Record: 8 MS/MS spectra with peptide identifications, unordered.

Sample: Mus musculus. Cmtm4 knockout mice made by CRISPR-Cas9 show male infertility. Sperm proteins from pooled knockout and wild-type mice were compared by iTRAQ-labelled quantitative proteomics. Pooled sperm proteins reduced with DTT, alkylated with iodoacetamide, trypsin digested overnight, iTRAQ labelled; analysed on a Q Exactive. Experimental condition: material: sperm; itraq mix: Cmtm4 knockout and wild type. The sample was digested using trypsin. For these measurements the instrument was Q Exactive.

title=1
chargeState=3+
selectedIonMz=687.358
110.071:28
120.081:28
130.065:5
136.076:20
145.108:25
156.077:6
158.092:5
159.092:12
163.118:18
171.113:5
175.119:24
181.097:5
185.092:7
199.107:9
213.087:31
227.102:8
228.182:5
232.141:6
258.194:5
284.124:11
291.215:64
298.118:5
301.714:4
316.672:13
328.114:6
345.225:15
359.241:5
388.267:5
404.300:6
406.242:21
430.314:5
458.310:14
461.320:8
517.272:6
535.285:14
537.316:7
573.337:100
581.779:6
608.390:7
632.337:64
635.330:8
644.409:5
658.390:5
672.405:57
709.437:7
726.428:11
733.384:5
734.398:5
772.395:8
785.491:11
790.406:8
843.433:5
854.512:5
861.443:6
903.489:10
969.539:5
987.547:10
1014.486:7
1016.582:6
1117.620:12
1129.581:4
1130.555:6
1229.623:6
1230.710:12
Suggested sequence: (+144.10)-SLLDVISDPDAGTPEDK(+144.10)
Estimated confidence: 99%
Close rivals: none
Bonds covered: 14 of 16
Protein's organism: Mus musculus
Stretches of unproven order: S7-D8, P9-D10
Ion assignments:
b4: 573.337
y1: 291.215
y4: 632.337
b5: 672.405
int(DP): 213.087
whole tag: 145.108
y2: 406.242
b2: 345.225
b3: 458.310
y3: 535.285
y4(2+): 316.672
int(PDA): 284.124
b6: 785.491
b8: 987.547
int(TP): 199.107
y6: 790.406
y6-H2O: 772.395
int(PE): 227.102
int(DP-CO): 185.092
b1: 232.141
y7: 861.443
int(DPD): 328.114
y3-H2O: 517.272
b7-H2O: 854.512
int(TP-H2O): 181.097
y7-H2O: 843.433
b8-H2O: 969.539
a3: 430.314
a5: 644.409
int(TP-CO): 171.113
y5: 733.384

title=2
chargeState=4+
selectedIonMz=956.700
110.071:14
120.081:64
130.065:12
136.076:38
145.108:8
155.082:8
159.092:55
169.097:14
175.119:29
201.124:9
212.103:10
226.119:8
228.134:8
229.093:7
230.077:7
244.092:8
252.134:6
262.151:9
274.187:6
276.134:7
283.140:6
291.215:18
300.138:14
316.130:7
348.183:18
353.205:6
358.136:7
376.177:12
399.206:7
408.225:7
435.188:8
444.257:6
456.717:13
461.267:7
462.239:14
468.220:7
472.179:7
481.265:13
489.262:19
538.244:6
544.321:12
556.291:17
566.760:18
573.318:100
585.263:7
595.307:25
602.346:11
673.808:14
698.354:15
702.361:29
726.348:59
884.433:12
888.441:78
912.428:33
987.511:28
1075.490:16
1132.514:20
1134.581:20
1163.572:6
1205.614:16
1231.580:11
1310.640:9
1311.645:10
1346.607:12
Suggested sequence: (+144.10)-HAQGGMWYGVDINNENIADNFQAFVWEPAMVR
Estimated confidence: 99%
Close rivals: none
Bonds covered: 17 of 31
Protein's organism: Mus musculus
Stretches of unproven order: H1-A2, I12-Q22, P28-M30
Ion assignments:
y5: 573.318
y7: 888.441
F immonium: 120.081
b6: 726.348
W immonium: 159.092
Y immonium: 136.076
b7: 912.428
y1: 175.119
y6: 702.361
y8: 987.511
b5: 595.307
y9: 1134.581
b9: 1132.514
b9(2+): 566.760
y5-NH3: 556.291
y10: 1205.614
b8: 1075.490
a6: 698.354
int(PA): 169.097
int(PAM): 300.138
b11(2+): 673.808
H immonium: 110.071
b3: 481.265
b7(2+): 456.717
a7: 884.433
b11: 1346.607
b10: 1231.580
whole tag: 145.108
int(IN): 228.134
int(NE): 244.092
int(YGVD): 435.188
int(NNE): 358.136
int(FQ): 276.134
int(DN): 230.077
int(WE): 316.130
int(NNEN): 472.179
int(PAMV): 399.206
int(NN): 229.093
b2: 353.205
y2: 274.187
b8(2+): 538.244

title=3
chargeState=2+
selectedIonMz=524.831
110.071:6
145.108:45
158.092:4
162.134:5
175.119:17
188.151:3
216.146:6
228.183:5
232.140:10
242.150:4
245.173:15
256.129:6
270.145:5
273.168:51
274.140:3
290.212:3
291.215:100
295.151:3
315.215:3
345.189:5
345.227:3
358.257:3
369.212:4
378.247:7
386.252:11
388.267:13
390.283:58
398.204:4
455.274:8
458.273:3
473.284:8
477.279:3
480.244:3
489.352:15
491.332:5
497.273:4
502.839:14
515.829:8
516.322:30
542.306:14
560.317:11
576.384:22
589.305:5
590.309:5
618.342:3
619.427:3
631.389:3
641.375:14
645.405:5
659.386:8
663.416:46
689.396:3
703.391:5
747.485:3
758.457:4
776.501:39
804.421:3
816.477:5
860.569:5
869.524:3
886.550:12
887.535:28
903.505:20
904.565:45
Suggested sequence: (+144.10)-QLSSVVK(+144.10)
Estimated confidence: 99%
Close rivals: none
Bonds covered: 6 of 6
Protein's organism: Mus musculus
Stretches of unproven order: none
Ion assignments:
y1: 291.215
y2: 390.283
b1: 273.168
y5: 663.416
whole tag: 145.108
y6: 776.501
parent-NH3(2+): 516.322
y4: 576.384
a1: 245.173
y3: 489.352
b5-H2O: 641.375
b4-H2O: 542.306
b4: 560.317
b2: 386.252
b5: 659.386
b3-H2O: 455.274
b3: 473.284
parent-H2O(2+): 515.829
int(SSV-H2O): 256.129
y5-H2O: 645.405
b6: 758.457
a5: 631.389
a2: 358.257
int(SSV): 274.140

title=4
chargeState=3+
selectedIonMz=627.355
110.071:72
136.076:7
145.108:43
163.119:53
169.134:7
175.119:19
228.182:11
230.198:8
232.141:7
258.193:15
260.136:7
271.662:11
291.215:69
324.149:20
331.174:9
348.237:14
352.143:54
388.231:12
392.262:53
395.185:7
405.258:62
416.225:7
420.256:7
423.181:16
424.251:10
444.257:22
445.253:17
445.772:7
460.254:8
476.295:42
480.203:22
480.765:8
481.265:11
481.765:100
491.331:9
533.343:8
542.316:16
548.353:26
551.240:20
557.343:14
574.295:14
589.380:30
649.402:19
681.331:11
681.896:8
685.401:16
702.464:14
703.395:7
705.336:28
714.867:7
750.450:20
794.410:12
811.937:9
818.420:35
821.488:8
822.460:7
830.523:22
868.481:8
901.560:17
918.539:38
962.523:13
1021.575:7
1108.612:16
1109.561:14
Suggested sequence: (+144.10)-LMEGK(+144.10)DPATTGVTK(+144.10)
Estimated confidence: 99%
Close rivals: none
Bonds covered: 11 of 13
Protein's organism: Mus musculus
Stretches of unproven order: M2-E3, G4-K5
Ion assignments:
b6(2+): 481.765
y1: 291.215
y2: 392.262
whole tag: 145.108
y8: 918.539
y4: 548.353
y6: 750.450
y5: 649.402
int(GK(+144.10)D): 445.253
b1: 258.193
int(EGK(+144.10)D): 574.295
b6: 962.523
b5(2+): 424.251
y13(2+): 811.937
y3: 491.331
a1: 230.198
y11(2+): 681.896
y7: 821.488

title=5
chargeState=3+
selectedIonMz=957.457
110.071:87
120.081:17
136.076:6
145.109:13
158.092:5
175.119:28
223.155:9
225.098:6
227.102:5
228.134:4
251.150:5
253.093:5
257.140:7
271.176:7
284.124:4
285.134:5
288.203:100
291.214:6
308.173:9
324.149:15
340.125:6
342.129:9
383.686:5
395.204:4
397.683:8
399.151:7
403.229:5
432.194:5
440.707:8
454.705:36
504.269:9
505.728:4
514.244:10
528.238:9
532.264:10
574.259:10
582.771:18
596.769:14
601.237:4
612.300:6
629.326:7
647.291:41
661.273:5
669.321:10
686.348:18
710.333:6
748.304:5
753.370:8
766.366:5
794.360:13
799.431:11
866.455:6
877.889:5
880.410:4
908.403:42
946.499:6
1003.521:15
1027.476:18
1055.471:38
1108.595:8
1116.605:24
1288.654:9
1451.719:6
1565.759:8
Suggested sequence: (+144.10)-YSHDFNFHINYGDLGFLGPEDLR
Estimated confidence: 99%
Close rivals: none
Bonds covered: 20 of 22
Protein's organism: Mus musculus
Stretches of unproven order: G12-D13, P19-E20
Ion assignments:
y2: 288.203
H immonium: 110.071
b6: 908.403
b4: 647.291
b7: 1055.471
b6(2+): 454.705
y1: 175.119
y10: 1116.605
y6: 686.348
b16-H2O(2+): 1027.476
F immonium: 120.081
y9: 1003.521
b4(2+): 324.149
b8(2+): 596.769
whole tag: 145.109
b5: 794.360
y7: 799.431
b3: 532.264
y6-NH3: 669.321
b7(2+): 528.238
int(PED): 342.129
y12: 1288.654
int(HI-CO): 223.155
a3: 504.269
b1: 308.173
b5(2+): 397.683
y14: 1565.759
int(FH-CO): 257.140
y5: 629.326
y2-NH3: 271.176
int(GPED): 399.151
b10(2+): 710.333
int(SH): 225.098
Y immonium: 136.076
y13: 1451.719
int(SHD): 340.125
y8: 946.499
y5-NH3: 612.300
y3: 403.229
int(HI): 251.150
y1-NH3: 158.092
int(HD): 253.093
int(FH): 285.134
int(PE): 227.102
b13(2+): 877.889
a5: 766.366
a6: 880.410
int(GPE): 284.124
b2: 395.204
int(IN): 228.134

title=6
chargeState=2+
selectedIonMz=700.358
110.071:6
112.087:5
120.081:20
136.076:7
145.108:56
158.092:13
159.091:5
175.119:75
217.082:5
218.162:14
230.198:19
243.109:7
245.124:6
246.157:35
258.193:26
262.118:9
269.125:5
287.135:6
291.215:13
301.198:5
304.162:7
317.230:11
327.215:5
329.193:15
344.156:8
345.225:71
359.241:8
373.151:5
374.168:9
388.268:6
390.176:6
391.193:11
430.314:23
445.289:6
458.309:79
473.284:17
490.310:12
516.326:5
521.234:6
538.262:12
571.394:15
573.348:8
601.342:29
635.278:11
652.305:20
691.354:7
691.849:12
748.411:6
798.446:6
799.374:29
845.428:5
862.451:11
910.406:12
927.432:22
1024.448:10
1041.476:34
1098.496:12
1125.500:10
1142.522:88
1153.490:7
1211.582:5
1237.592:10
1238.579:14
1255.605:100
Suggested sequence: (+144.10)-LTNQFNFSER
Estimated confidence: 99%
Close rivals: none
Bonds covered: 9 of 9
Protein's organism: Mus musculus
Stretches of unproven order: none
Ion assignments:
y9: 1142.522
y1: 175.119
whole tag: 145.108
y8: 1041.476
b4: 601.342
y6: 799.374
b1: 258.193
y7: 927.432
y5: 652.305
F immonium: 120.081
a1: 230.198
b3: 473.284
y1-NH3: 158.092
parent-NH3(2+): 691.849
y4: 538.262
y7-NH3: 910.406
y3: 391.193
y5-NH3: 635.278
b6: 862.451
y8-NH3: 1024.448
y9-NH3: 1125.500
int(FN): 262.118
y3-NH3: 374.168
a4: 573.348
int(TNQ): 344.156
b2: 359.241
y2: 304.162
int(NQ): 243.109
parent-H2O(2+): 691.354
b5: 748.411
int(NQF): 390.176
a3: 445.289
y2-NH3: 287.135
int(SE): 217.082
b6-NH3: 845.428
R-NH3 immonium: 112.087

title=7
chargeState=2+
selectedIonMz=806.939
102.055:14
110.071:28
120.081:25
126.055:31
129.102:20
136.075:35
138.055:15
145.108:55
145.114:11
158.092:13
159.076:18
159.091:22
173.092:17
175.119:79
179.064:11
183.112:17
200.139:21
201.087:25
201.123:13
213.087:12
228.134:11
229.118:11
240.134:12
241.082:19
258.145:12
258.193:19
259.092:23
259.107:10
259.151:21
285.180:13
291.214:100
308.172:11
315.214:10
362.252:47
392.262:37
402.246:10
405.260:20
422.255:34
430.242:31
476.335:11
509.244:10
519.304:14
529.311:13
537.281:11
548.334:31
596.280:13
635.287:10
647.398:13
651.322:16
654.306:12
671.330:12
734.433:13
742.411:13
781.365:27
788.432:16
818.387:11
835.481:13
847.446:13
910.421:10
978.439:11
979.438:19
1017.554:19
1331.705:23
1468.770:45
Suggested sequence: (+144.10)-HGGSLGLGLAAMGTAR
Estimated confidence: 90%
Close rivals: none
Bonds covered: 4 of 15
Protein's organism: Mus musculus
Stretches of unproven order: G2-L5, G6-L7, G8-A15
Ion assignments:
y1: 175.119
whole tag: 145.108
H immonium: 110.071
y15: 1331.705
y11: 1017.554
y1-NH3: 158.092
y9: 847.446

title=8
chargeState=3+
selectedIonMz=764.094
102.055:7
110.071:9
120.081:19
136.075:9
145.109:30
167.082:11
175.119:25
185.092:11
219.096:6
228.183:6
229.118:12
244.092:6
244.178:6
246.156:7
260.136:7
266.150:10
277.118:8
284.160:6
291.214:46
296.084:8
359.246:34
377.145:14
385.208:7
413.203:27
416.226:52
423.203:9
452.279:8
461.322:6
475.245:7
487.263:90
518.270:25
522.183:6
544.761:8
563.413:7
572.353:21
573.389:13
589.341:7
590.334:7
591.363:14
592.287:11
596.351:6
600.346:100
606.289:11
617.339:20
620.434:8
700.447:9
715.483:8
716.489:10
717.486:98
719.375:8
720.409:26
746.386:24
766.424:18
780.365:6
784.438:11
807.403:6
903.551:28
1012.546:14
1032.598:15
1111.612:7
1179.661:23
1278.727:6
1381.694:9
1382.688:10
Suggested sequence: (+144.10)-VGDAIPSVEVFEGEPGK(+144.10)K(+144.10)
Estimated confidence: 99%
Close rivals: none
Bonds covered: 13 of 17
Protein's organism: Mus musculus
Stretches of unproven order: G2-D3, P6-S7, V8-E9, G13-E14
Ion assignments:
b5: 600.346
y4: 717.486
b4: 487.263
b3: 416.226
y1: 291.214
y4(2+): 359.246
whole tag: 145.109
y6: 903.551
int(PSVE): 413.203
y8: 1179.661
a5: 572.353
F immonium: 120.081
b7-H2O: 766.424
y7: 1032.598
b9: 1012.546
int(VE): 229.118
int(PS): 185.092
int(PS-H2O): 167.082
b7: 784.438
int(PSV-H2O): 266.150
y3: 620.434
int(FE): 277.118
y6(2+): 452.279
b10: 1111.612
E immonium: 102.055
y2: 563.413
y8(2+): 590.334
b1: 244.178
y9: 1278.727
int(PSV): 284.160
int(GDA): 244.092